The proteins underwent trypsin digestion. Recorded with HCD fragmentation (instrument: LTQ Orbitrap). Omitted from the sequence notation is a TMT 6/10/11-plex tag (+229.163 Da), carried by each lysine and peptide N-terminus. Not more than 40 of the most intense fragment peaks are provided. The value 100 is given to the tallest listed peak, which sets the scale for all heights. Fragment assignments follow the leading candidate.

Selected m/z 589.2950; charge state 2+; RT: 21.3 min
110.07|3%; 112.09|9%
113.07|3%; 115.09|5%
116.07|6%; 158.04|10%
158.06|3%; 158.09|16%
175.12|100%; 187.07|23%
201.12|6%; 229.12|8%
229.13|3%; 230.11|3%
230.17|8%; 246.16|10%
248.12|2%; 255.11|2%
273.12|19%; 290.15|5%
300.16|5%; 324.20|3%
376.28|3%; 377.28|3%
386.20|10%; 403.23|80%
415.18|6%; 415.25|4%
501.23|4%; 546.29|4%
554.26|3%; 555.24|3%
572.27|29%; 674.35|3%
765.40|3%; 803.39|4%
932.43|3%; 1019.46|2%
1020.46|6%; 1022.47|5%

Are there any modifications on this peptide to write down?
No, there is none to report.

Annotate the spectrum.
175.12 -> y1 | 158.09 -> y1-NH3 | 246.16 -> y2 | 112.09 -> imm. R-NH3 | 230.17 -> cleaved tag | 803.39 -> b5 | 415.25 -> b2 | 546.29 -> b3 | 932.43 -> b6 | 229.13 -> y2-NH3 | 674.35 -> b4

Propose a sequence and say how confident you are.
GQMQEEAR
Confidence: high